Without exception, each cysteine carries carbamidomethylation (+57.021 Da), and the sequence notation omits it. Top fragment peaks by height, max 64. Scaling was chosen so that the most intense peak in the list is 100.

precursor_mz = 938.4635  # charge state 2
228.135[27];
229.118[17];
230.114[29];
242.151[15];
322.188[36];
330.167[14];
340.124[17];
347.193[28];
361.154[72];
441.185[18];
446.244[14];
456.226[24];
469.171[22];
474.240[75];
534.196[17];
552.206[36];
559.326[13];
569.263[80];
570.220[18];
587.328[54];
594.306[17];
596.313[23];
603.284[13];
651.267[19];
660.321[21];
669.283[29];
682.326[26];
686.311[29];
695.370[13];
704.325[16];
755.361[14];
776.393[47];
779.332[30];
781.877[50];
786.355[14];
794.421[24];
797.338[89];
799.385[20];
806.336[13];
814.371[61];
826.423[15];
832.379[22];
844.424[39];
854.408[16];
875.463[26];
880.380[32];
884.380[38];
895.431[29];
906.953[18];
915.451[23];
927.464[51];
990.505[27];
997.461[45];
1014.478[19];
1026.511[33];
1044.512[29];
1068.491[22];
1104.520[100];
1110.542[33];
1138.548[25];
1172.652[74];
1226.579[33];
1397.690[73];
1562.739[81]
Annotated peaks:
- 347.193: y3 +TQV
- 704.325: y7
- 832.379: y8 +Q
- 361.154: b3 +TMQ
- 474.240: b4 +L
- 587.328: b5 +L
- 844.424: b7 +QE
- 228.135: y2-H2O
- 229.118: y2-NH3
- 330.167: y3-NH3
- 686.311: y7-H2O
- 814.371: y8-H2O
- 1014.478: y10-H2O
- 456.226: b4-H2O
- 826.423: b7-H2O
- 927.464: b8-H2O
- 446.244: a4
- 559.326: a5
Match: TMQLLQETVQGNGETQV, 90%
Mass error: +4.3 ppm; Bond coverage: 7 of 16; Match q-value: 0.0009

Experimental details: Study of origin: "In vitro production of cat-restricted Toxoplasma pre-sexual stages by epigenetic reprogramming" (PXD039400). The study's record names Homo sapiens and Toxoplasma gondii RH. Recorded for this sample: strain: RH AP2XII-1 mAID / AP2XI-2 mAID; material: infected human foreskin fibroblast cells; genotype: AP2XII-1 and AP2XI-2 conditional double knockdown (auxin-inducible degron); treatment: indole-3-acetic acid (AP2 depletion); time: 48 h; medium: DMEM with 10% fetal bovine serum. For digestion, trypsin was used. Acquired on Q Exactive HF.